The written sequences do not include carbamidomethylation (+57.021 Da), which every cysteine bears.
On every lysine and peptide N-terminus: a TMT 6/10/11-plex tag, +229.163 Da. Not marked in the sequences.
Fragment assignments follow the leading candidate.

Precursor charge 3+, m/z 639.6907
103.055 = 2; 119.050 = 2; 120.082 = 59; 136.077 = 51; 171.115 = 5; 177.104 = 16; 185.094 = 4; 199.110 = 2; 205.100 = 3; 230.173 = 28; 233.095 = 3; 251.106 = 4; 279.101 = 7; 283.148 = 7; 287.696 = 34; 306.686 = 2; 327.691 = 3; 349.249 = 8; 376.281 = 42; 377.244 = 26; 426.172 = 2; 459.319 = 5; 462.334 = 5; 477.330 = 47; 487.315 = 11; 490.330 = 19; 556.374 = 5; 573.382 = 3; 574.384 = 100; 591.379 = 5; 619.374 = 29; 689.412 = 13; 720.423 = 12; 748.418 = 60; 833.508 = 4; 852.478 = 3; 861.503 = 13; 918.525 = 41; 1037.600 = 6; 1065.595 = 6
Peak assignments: 574.384 [y3], 748.418 [b4], 120.082 [imm(F)], 136.077 [imm(Y)], 477.330 [y2], 376.281 [y1], 918.525 [b6], 287.696 [y3++], 619.374 [b3], 230.173 [cleaved tag], 377.244 [b1], 490.330 [b2], 177.104 [int GF-CO], 689.412 [y4], 861.503 [b5], 720.423 [a4], 349.249 [a1], 279.101 [int YD], 1037.600 [a7], 1065.595 [b7], 171.115 [int IG], 459.319 [y2-H2O], 556.374 [y3-H2O], 462.334 [a2], 591.379 [a3], 833.508 [a5], 251.106 [int YD-CO], 852.478 [y5], 205.100 [int GF], 199.110 [int PT], 426.172 [int FYD]
Proposed peptide: FIEEIGFYDPTK (very strong, 99%)
Mods: only the fixed ones
Calculated mass: 1916.0337 Da
Error: +8.6 ppm
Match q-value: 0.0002
From protein: Small ribosomal subunit protein bS16 (rpsP, B8FRL6)
Location: 33-44
Taxon: Desulfitobacterium hafniense

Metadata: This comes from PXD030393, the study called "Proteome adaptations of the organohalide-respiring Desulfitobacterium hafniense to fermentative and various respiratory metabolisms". The biological material was derived from Desulfitobacterium hafniense DCB-2. Conditions of this sample: strain: DCB-2; material: cells; extract: OFF-Gel peptide fraction; fraction: 01. Enzyme: trypsin. The fragmentation method was HCD, and the measurements were made on Orbitrap Fusion Lumos.